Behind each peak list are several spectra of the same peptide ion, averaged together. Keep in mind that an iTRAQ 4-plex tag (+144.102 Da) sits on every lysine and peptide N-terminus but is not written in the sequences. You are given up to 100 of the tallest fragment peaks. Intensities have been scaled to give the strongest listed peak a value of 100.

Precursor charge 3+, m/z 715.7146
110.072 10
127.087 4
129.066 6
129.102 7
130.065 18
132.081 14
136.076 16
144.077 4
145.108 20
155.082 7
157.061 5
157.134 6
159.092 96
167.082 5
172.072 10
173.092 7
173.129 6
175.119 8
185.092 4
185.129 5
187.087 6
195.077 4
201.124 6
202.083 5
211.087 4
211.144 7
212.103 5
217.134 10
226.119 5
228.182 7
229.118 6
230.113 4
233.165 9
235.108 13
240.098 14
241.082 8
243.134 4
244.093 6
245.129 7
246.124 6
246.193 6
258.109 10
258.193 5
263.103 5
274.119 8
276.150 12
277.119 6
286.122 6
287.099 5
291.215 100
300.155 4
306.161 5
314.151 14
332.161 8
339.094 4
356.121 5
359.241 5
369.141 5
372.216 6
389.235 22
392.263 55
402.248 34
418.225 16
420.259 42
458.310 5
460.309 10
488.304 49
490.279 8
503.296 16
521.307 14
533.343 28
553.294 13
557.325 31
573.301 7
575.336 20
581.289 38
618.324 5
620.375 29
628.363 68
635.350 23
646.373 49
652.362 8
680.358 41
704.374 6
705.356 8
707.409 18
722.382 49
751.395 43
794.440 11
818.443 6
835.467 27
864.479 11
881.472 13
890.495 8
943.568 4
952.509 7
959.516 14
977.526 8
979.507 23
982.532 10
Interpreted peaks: 291.215 (y1+ +K) | 392.263 (y2+ +T) | 521.307 (y3+ +E) | 635.350 (y4+ +N) | 722.382 (y5+ +S) | 835.467 (y6+ +L) | 982.532 (y7+ +F) | 276.150 (b1+ +M) | 389.235 (b2+ +L) | 488.304 (b3+ +V) | 575.336 (b4+ +S) | 646.373 (b5+ +A) | 890.495 (b7+ +PF) | 977.526 (b8+ +S) | 503.296 (y3-H2O+) | 618.324 (y4-NH3+) | 704.374 (y5-H2O+) | 705.356 (y5-NH3+) | 818.443 (y6-NH3+) | 557.325 (b4-H2O+) | 628.363 (b5-H2O+) | 959.516 (b8-H2O+) | 460.309 (a3+) | 173.129 (internal LS-CO) | 201.124 (internal LS) | 202.083 (internal SN) | 217.134 (internal PF-CO) | 235.108 (internal FS) | 244.093 (internal NE) | 245.129 (internal PF) | 246.124 (internal SW-CO) | 274.119 (internal SW) | 314.151 (internal PFS-H2O) | 332.161 (internal PFS) | 159.092 (imm W) | 145.108 (tag ion)
Sequences that fit:
* MLVSAPFSWFLSNETK, probability 99%
Chemical formula: C95[13C]6H153N21[15N]2O26S; Calculated mass: 2144.1220 Da; Explained intensity: 54%

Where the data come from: This sample is of Plasmodium falciparum origin. Fragmentation | HCD.